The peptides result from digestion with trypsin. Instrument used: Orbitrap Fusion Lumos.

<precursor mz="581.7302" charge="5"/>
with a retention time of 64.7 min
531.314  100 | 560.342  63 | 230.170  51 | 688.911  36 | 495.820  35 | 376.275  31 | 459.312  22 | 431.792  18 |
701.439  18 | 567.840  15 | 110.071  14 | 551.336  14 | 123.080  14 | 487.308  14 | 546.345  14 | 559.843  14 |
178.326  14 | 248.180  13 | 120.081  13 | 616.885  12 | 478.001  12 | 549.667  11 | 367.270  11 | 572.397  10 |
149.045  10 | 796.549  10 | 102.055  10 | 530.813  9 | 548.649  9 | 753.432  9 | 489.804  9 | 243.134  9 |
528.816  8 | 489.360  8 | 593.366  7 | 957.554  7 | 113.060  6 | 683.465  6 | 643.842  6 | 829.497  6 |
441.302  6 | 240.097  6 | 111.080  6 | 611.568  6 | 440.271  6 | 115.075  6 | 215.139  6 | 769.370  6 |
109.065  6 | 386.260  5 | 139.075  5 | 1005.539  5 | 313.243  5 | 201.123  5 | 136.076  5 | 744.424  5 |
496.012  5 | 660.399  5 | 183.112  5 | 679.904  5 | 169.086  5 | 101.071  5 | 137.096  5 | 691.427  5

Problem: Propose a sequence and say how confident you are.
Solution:
#1 TK(tmt)LEQQVDDLEGSLEQEK(tmt)K(tmt) - secure

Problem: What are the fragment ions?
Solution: 101.07 is Imm-Q, 102.06 is Imm-E, 183.11 is int SL-H2O, 201.12 is int SL, 215.14 is int LE-CO, 230.17 is whole tag, 243.13 is int LE, 367.27 is y2++, 376.28 is y1, 431.79 is y3++, 441.30 is b2-H2O, 459.31 is b2, 487.31 is y4-NH3++, 495.82 is y4++, 528.82 is b7++, 551.34 is y5-H2O++, 560.34 is y5++, 572.40 is b3, 616.89 is y6++, 643.84 is b9++, 660.40 is y7++, 679.90 is y8-H2O++, 688.91 is y8++, 701.44 is b4, 744.42 is y9-H2O++, 753.43 is y9++, 829.50 is b5, 957.55 is b6

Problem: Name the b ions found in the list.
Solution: b2, b3, b4, b5, b6, b7 and b9.

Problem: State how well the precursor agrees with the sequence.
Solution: The computed m/z is 581.7285; the error is therefore +3.0 ppm.

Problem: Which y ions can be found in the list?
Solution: y1, y2, y3, y4, y5, y6, y7, y8 and y9.

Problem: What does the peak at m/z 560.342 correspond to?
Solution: The m/z 560.342 peak is y5++, meaning the last 5 residues (EQEKK), charge 2+.